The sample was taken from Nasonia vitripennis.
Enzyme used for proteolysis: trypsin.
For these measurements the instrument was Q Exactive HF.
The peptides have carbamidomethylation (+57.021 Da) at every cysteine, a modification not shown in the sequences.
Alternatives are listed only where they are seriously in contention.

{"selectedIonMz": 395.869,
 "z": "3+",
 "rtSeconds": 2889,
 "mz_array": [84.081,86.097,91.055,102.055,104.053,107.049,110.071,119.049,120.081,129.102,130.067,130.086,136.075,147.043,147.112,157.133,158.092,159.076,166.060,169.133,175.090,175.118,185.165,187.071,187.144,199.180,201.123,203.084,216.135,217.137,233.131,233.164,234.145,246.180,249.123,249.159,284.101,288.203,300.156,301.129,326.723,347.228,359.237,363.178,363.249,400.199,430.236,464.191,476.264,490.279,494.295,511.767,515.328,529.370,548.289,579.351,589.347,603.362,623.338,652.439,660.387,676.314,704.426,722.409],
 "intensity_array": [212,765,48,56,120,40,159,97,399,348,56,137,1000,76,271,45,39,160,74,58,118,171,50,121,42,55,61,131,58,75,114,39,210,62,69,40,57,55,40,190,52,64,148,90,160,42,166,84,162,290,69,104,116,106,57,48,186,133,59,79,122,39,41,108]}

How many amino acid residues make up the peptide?
The peptide is 9 residues long.

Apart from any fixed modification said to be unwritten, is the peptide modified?
Nope.

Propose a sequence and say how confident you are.
YYHVEFLSK
Assignment confidence: almost certain

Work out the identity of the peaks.
immonium K-NH3 = 84.081 | immonium L/I = 86.097 | immonium E = 102.055 | immonium H = 110.071 | immonium F = 120.081 | y1-H2O = 129.102 | y1-NH3 = 130.086 | immonium Y = 136.075 | y1 = 147.112 | int LS = 201.123 | y2-H2O = 216.135 | y2 = 234.145 | int YH = 301.129 | y3 = 347.228 | int YHV = 400.199 | y7(2+) = 430.236 | b3 = 464.191 | y4 = 494.295 | y8(2+) = 511.767 | y5 = 623.338 | y6 = 722.409

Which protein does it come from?
non-specific serine/threonine protein kinase (A0A7M7QLY2), residues 1052 to 1060; number of other genes with the same peptide: 7.